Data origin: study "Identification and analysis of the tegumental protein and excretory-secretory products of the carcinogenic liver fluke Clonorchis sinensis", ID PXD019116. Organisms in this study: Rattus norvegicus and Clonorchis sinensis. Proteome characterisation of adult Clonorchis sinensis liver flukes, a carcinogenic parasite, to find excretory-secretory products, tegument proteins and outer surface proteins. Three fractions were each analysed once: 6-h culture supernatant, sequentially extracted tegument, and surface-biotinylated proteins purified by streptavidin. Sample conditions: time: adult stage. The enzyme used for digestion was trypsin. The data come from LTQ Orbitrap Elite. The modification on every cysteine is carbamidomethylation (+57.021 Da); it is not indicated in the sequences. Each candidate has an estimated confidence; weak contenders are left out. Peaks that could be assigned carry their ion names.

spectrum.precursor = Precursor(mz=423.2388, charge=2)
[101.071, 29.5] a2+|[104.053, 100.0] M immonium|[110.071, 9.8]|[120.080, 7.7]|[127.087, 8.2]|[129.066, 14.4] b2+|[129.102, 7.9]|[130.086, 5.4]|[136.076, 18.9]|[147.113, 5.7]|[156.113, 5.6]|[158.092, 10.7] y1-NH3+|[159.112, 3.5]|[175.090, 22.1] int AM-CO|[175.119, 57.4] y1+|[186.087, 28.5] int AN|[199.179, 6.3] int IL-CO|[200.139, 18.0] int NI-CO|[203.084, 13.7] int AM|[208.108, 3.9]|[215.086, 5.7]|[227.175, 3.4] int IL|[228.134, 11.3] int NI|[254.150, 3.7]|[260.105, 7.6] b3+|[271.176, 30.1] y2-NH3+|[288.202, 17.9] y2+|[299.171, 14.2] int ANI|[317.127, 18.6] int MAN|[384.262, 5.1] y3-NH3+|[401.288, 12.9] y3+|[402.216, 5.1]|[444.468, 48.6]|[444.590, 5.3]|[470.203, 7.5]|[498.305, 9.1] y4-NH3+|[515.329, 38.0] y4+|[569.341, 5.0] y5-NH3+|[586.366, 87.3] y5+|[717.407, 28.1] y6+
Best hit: GAMANILR
Conf.: near certain, 99%
Modified residues: none
Theoretical neutral mass: 844.4589 Da
Mass error: +4.9 ppm
Cleavages seen: 6 of 7
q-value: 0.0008
Order not fixed by the main ion series: G1-A2